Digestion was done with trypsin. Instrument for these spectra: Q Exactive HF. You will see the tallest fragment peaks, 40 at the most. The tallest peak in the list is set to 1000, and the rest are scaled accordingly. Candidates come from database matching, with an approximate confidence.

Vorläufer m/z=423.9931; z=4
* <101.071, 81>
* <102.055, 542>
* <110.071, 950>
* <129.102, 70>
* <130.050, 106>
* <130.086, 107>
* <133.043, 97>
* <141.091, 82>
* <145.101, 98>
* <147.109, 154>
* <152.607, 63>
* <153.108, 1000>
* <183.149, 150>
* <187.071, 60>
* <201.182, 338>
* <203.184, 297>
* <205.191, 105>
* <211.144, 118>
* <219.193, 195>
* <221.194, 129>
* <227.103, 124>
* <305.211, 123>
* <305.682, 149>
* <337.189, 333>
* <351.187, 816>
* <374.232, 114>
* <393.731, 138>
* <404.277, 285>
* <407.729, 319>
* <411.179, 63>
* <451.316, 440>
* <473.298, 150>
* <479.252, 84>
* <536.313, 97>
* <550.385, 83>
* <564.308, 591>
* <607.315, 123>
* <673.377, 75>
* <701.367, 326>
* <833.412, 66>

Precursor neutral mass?
The calculation (m/z − 1.00728) × 4 returns 1691.943 Da.

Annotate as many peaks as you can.
  451.316 y1 +K(+304.21)
  404.277 b1 +(+304.21)-V
  564.308 b2 +C(+57.02)
  701.367 b3 +H
  351.187 b3(2+)
  407.729 b4(2+) +L
  536.313 a2
  673.377 a3
  187.071 internal EG
  411.179 internal C(+57.02)HL
  102.055 imm. E
  110.071 imm. H
  133.043 imm. C(cam)
  305.211 tag ion

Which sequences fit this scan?
(+304.21)-VC(+57.02)HLLEGEK(+304.21)
ID confidence: very high

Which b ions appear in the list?
b1, b2, b3 and b4.

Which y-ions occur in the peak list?
y1.

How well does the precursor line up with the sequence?
Calc. m/z 423.9945, error -3.4 ppm.